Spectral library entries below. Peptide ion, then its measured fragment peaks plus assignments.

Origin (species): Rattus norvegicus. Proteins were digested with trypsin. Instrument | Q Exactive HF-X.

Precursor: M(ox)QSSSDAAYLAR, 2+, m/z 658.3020
212.10 112
213.11 21
214.14 30
215.14 37
226.12 31
230.11 23
246.16 25 y2
259.08 56
266.15 25
276.10 106 b2
299.14 35
301.19 53
325.19 35
359.24 45 y3
363.13 23 b3
370.17 21
394.22 157
394.73 148
406.18 23
472.24 21
477.22 33
477.72 43
485.24 22
486.22 46
486.73 44
487.26 25
504.29 73 y4-H2O
522.31 53 y4
530.28 21
542.77 29
593.34 66 y5
603.36 62
613.33 30
614.32 62
618.28 49
645.32 26
664.38 108 y6
690.39 129
742.34 39
760.35 153
769.43 46
770.42 90
779.41 50 y7
787.44 999
829.37 69
857.40 35
858.40 44
866.43 79 y8
886.51 34
887.52 40
940.49 27
941.48 60
942.49 122
943.47 52
953.47 131 y9
954.46 82
971.44 282
972.44 320
1022.49 21 y10-H2O
1040.50 248 y10
1084.53 52
1085.53 90
1100.56 33
1151.53 31 y11-NH3
Estimated confidence: 99%